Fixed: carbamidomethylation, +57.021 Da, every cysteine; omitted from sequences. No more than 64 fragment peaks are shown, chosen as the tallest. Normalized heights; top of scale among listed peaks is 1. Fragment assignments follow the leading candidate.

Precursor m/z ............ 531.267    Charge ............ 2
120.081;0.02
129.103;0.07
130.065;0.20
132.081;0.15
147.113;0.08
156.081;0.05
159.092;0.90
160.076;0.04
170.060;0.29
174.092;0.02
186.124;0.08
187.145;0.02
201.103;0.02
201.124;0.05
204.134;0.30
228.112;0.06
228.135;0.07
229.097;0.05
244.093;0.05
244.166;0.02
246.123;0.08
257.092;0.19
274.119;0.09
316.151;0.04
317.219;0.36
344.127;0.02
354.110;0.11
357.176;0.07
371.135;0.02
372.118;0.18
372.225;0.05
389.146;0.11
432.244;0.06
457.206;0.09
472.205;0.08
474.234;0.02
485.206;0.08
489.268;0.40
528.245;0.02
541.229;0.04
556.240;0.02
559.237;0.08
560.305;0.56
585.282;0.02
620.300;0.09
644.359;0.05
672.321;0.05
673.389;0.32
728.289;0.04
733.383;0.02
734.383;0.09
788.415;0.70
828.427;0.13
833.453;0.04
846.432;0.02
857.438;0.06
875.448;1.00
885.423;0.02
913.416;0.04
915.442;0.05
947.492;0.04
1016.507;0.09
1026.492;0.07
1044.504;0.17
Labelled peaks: y1-H2O 129.10; y1 147.11; W immonium 159.09; y2-H2O 186.12; y2 204.13; internal-AGD 244.09; a2 246.12; b2 274.12; internal-SDL 316.15; y3 317.22; internal-DLAG 357.18; b3-H2O 371.14; b3 389.15; y4 432.24; y5 489.27; y6 560.31; y7 673.39; y8 788.42; y9-H2O 857.44; y9 875.45
Candidates, best first:
#1 WSDLAGDIGK, confident, 99%
Molecular formula: C47H72N12O16; Share of listed intensity explained: 64%; Backbone bonds with an ion: 9 of 9; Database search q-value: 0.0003; Protein: Uncharacterized protein LOC113498285 (LOC113498285, A0A7E5W162)

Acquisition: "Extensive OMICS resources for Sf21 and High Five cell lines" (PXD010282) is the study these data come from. Species in the dataset: Spodoptera frugiperda and Trichoplusia ni. The sample: strain: High Five; material: cells; extract: tryptic peptides, high pH reversed-phase prefractionated; method: MaxQuant Andromeda peak list, HCD FTMS. The digesting enzyme was trypsin. Charge deconvolution was applied to those fragments whose charge was readable.